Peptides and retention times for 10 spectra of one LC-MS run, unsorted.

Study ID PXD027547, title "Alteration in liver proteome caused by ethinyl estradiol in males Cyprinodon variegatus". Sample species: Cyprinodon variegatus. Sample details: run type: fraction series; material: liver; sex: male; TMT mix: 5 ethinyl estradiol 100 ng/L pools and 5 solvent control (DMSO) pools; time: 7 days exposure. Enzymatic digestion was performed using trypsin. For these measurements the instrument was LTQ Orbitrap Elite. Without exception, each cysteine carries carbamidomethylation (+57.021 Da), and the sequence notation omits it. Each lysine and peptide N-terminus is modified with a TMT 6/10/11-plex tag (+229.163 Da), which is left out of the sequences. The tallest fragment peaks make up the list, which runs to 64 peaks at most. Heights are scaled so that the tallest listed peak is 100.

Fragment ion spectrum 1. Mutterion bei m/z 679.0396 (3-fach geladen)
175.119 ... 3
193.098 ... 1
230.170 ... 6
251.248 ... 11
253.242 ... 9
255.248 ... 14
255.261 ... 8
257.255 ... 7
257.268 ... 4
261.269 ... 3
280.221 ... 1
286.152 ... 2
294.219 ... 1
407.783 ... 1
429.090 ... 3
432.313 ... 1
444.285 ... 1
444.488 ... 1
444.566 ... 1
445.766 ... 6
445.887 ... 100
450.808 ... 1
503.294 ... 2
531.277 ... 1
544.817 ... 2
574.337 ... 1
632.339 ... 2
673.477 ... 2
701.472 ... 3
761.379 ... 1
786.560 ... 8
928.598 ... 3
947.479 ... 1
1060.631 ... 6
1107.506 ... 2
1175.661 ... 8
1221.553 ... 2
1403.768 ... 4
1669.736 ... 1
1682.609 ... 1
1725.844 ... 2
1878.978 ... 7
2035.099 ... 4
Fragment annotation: y1 (175.12); y4 (503.29); y5 (632.34); y6 (761.38); y8 (947.48); y9 (1107.51); y10 (1221.55); b1++ (294.22); b2 (701.47); b3++ (407.78); b4 (928.60); b5++ (544.82); b6 (1175.66); b8 (1403.77); y2-NH3 (286.15); a2 (673.48); a3 (786.56); precursor (2035.10); whole tag (230.17)
Interpretation: KNINCSVEESLQR (99%)
RT: 78.9 min

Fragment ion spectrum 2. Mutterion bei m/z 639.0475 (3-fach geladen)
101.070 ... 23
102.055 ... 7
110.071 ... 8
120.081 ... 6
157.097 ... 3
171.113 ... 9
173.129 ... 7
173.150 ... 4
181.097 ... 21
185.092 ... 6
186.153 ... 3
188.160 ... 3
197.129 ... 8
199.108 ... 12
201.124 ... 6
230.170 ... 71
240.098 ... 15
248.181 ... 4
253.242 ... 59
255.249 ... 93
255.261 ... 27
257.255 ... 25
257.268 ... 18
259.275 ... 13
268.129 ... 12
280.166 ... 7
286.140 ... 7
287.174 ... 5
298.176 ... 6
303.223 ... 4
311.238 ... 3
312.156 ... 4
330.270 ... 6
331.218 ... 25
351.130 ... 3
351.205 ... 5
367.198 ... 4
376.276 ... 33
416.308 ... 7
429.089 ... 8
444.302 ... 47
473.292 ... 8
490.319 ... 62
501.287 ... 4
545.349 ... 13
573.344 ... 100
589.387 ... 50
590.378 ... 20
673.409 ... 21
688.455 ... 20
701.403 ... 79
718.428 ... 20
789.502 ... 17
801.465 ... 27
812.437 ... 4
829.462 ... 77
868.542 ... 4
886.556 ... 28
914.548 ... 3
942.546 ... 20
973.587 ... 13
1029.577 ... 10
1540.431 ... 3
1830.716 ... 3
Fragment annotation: y1 (376.28); y2 (490.32); y3 (589.39); y4 (688.46); y5 (789.50); y6 (886.56); y7 (973.59); b1 (331.22); b2 (444.30); b3 (573.34); b4 (701.40); b5 (829.46); b6 (942.55); b7 (1029.58); y2-NH3 (473.29); y6-H2O (868.54); b5-NH3 (812.44); a1 (303.22); a2 (416.31); a3 (545.35); a4 (673.41); a5 (801.47); a6 (914.55); internal-SP-CO (157.10); internal-PT-CO (171.11); internal-IS-CO (173.13); internal-PT-H2O (181.10); internal-SP (185.09); internal-PT (199.11); internal-IS (201.12); internal-SPT-H2O (268.13); internal-ISP-H2O (280.17); internal-SPT (286.14); internal-ISP (298.18); imm Q (101.07); imm E (102.06); whole tag (230.17)
Interpretation: TLEQQISPTVVNK (99%)
RT: 106.7 min

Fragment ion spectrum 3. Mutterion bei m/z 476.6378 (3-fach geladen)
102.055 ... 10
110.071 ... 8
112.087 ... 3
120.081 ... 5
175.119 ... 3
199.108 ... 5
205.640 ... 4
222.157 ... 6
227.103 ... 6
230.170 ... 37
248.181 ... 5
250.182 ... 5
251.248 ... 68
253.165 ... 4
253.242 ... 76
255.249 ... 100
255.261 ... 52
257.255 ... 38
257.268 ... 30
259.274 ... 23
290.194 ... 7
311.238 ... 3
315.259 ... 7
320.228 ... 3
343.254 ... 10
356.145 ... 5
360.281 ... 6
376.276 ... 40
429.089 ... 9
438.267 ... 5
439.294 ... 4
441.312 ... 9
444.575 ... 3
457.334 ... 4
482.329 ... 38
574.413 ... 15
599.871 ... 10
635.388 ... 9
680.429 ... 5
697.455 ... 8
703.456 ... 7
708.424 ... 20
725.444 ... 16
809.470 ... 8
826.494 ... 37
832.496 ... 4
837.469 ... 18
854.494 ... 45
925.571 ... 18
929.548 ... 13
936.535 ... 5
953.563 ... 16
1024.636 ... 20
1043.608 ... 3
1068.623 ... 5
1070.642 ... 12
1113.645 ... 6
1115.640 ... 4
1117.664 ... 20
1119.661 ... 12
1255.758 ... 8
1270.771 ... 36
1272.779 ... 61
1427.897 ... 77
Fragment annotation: y1 (376.28); y3 (574.41); y4 (703.46); y5 (832.50); y6 (929.55); b1 (343.25); b2++ (250.18); b4 (725.44); b5 (854.49); b6 (953.56); y2-H2O (457.33); y7-NH3 (1068.62); b2-NH3 (482.33); b3-NH3++ (290.19); b4-NH3 (708.42); b5-NH3 (837.47); b6-NH3 (936.54); a1 (315.26); a4 (697.46); a5 (826.49); a6 (925.57); precursor (1427.90); internal-PEE (356.15); imm E (102.06); imm R-NH3 (112.09); whole tag (230.17)
Interpretation: LRPEEVVK (99%)
RT: 75.3 min

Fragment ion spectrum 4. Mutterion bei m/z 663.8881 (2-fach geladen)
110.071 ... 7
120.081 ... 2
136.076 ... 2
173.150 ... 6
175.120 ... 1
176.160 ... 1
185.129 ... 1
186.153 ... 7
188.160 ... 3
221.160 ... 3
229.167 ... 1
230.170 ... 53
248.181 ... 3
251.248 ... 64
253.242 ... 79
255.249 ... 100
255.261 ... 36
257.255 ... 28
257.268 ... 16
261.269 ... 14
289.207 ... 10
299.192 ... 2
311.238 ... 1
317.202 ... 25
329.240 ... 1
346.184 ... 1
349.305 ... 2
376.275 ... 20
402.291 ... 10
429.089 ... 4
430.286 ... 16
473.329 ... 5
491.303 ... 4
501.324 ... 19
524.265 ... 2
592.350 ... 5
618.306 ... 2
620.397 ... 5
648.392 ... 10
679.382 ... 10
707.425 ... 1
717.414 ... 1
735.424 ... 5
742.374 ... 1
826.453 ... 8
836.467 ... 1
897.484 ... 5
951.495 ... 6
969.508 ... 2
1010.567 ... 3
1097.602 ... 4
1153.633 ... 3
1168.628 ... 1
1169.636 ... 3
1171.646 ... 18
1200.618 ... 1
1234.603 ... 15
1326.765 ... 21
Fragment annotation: y1 (376.28); y2 (491.30); y3 (592.35); y4 (679.38); y5 (826.45); y6 (897.48); y7 (1010.57); b1 (317.20); b2 (430.29); b3 (501.32); b4 (648.39); b5 (735.42); b6 (836.47); b7 (951.50); b5-H2O (717.41); a1 (289.21); a2 (402.29); a3 (473.33); a4 (620.40); a5 (707.43); precursor (1326.77); imm F (120.08); whole tag (230.17)
Interpretation: SLAFSTDK (99%)
RT: 96.4 min

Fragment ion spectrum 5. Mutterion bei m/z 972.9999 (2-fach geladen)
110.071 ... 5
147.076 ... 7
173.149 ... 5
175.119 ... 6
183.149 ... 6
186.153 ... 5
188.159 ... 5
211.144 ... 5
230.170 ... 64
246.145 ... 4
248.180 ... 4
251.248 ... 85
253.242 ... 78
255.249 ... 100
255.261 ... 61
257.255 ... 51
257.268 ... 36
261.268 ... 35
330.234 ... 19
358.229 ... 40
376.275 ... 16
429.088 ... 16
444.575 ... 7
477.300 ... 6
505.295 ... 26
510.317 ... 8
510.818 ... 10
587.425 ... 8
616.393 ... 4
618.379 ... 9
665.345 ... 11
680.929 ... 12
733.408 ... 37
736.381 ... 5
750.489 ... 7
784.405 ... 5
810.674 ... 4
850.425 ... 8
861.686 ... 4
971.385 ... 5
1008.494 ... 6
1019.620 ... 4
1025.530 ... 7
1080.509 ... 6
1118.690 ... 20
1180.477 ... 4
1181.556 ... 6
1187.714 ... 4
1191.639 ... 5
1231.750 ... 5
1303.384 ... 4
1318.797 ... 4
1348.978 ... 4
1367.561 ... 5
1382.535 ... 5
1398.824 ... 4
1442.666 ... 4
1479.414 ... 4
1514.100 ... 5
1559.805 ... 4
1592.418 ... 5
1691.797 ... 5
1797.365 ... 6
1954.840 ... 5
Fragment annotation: y1 (376.28); y3 (665.35); y4 (736.38); y5 (850.43); y7 (1008.49); b1 (358.23); b2 (505.30); b3 (618.38); b4 (733.41); a1 (330.23); a2 (477.30); whole tag (230.17)
Interpretation: QFIDFGSANACEK (99%)
RT: 121.0 min

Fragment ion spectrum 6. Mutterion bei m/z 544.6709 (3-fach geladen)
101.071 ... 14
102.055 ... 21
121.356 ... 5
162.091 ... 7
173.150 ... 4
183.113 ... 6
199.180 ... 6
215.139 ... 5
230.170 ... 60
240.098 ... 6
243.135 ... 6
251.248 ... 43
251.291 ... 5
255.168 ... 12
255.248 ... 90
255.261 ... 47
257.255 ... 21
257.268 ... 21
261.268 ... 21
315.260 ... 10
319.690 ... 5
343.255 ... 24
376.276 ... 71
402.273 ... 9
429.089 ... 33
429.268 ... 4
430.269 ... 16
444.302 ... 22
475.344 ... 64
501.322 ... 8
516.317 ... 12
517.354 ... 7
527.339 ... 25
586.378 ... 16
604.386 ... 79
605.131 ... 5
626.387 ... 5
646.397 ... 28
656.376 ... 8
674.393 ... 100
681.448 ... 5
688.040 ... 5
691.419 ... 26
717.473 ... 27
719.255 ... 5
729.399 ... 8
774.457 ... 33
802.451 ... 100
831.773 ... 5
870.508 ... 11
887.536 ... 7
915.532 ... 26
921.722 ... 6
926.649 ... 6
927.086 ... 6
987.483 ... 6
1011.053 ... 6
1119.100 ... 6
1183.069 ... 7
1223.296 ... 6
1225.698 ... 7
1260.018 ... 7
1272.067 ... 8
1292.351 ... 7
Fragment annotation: y1 (376.28); y2 (475.34); y3 (604.39); y4 (717.47); b1 (343.26); b2 (444.30); b4 (674.39); b5 (802.45); b6 (915.53); y3-H2O (586.38); b3-H2O (527.34); b4-H2O (656.38); a1 (315.26); a3 (517.35); a4 (646.40); a5 (774.46); a6 (887.54); internal-LE-CO (215.14); internal-LE (243.14); imm Q (101.07); imm E (102.06); whole tag (230.17)
Interpretation: LTTEQLLEVK (99%)
RT: 130.3 min

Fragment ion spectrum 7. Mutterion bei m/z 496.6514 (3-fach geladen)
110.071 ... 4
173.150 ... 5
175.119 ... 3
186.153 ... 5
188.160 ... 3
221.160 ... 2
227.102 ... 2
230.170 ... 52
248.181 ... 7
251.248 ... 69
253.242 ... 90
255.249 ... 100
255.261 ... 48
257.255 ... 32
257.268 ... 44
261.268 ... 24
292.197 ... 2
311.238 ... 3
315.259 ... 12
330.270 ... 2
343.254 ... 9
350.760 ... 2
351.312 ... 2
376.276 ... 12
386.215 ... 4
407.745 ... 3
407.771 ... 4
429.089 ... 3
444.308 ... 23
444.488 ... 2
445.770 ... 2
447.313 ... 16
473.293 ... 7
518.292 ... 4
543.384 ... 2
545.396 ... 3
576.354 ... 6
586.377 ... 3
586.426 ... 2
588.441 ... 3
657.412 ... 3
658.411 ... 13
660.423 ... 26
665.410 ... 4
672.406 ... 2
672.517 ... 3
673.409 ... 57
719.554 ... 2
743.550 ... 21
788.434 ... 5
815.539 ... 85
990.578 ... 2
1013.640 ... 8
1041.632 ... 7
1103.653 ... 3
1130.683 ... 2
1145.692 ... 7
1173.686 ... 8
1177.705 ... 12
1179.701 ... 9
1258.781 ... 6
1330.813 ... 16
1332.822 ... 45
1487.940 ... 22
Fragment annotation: y1 (376.28); y2 (447.31); y3 (576.35); y4 (673.41); y5 (788.43); y6 (1145.69); b1 (343.25); b2++ (350.76); b3 (815.54); b5 (1041.63); a1 (315.26); a2 (672.52); a5 (1013.64); precursor (1487.94); whole tag (230.17)
Interpretation: IKDPEAK (98%)
RT: 65.2 min

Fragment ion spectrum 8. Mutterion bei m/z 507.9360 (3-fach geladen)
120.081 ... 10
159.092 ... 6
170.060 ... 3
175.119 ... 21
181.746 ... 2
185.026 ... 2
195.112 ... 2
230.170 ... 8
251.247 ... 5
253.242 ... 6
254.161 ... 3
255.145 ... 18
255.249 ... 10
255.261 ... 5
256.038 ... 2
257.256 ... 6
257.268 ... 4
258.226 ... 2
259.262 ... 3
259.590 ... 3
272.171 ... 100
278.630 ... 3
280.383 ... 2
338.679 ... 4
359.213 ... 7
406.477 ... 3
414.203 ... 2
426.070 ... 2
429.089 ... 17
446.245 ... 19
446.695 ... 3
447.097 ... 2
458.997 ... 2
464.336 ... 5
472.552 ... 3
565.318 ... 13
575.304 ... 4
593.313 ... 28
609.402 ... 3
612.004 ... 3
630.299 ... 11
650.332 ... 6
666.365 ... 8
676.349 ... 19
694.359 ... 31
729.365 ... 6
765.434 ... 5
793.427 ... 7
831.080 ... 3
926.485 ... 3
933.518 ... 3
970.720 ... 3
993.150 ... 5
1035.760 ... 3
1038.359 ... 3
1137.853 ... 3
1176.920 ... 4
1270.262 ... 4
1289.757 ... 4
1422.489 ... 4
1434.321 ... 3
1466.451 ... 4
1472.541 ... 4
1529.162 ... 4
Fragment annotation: y1 (175.12); y2 (272.17); y5 (630.30); y6 (729.37); b1 (359.21); b2 (446.25); b3 (593.31); b4 (694.36); b5 (793.43); y2-H2O (254.16); y2-NH3 (255.15); y4-NH3++ (278.63); b3-H2O (575.30); b4-H2O (676.35); a3 (565.32); a4 (666.37); a5 (765.43); imm F (120.08); imm W (159.09); whole tag (230.17)
Interpretation: ESFTVVGWDPR (99%)
RT: 130.5 min

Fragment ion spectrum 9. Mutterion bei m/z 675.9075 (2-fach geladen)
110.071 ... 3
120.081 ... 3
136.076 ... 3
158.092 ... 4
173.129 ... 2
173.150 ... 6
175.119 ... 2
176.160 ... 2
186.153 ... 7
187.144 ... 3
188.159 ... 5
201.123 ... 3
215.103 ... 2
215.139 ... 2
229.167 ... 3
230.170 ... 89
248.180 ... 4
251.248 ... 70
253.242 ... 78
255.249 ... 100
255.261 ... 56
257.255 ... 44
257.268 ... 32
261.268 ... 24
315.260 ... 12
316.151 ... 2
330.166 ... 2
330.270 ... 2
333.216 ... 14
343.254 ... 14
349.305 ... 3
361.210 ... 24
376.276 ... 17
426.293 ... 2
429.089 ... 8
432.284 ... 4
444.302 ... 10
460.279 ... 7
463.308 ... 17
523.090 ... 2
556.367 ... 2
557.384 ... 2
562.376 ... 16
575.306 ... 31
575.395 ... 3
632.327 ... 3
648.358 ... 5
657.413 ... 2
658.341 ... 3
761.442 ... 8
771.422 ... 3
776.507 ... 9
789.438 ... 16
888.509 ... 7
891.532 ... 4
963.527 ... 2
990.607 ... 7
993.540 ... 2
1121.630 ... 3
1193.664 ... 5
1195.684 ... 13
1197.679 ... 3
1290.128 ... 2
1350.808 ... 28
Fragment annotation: y1 (376.28); y2 (463.31); y3 (562.38); y5 (776.51); y6 (891.53); y7 (990.61); b1 (361.21); b2 (460.28); b3 (575.31); b5 (789.44); b6 (888.51); b4-H2O (658.34); b5-H2O (771.42); a1 (333.22); a2 (432.28); a5 (761.44); precursor (1350.81); internal-VDT (316.15); internal-DTI (330.17); whole tag (230.17)
Interpretation: MVDTIVSK (99%)
RT: 104.9 min

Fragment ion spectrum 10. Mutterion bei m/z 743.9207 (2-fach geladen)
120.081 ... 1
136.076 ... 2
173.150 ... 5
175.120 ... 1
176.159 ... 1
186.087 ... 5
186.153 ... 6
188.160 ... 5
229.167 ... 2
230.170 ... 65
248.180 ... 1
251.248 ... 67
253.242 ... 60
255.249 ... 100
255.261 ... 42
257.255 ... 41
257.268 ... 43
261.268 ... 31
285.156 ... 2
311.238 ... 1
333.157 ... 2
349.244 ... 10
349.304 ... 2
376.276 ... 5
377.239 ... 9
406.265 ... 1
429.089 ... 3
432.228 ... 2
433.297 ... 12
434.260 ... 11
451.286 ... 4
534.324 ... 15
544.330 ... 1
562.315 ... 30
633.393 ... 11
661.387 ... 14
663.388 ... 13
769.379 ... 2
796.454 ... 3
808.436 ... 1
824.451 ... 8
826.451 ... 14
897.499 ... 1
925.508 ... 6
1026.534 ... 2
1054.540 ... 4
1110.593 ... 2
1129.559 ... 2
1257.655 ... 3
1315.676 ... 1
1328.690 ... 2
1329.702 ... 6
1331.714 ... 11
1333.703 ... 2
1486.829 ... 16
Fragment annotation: y1 (376.28); y2 (433.30); y4 (663.39); y5 (826.45); y8 (1110.59); b1 (377.24); b2 (434.26); b3 (562.32); b4 (661.39); b5 (824.45); b7 (1054.54); y3-H2O (544.33); y5-H2O (808.44); a1 (349.24); a2 (406.27); a3 (534.32); a4 (633.39); a5 (796.45); precursor (1486.83); internal-GQV (285.16); imm F (120.08); imm Y (136.08); whole tag (230.17)
Interpretation: FGQVYTEGK (99%)
RT: 97.1 min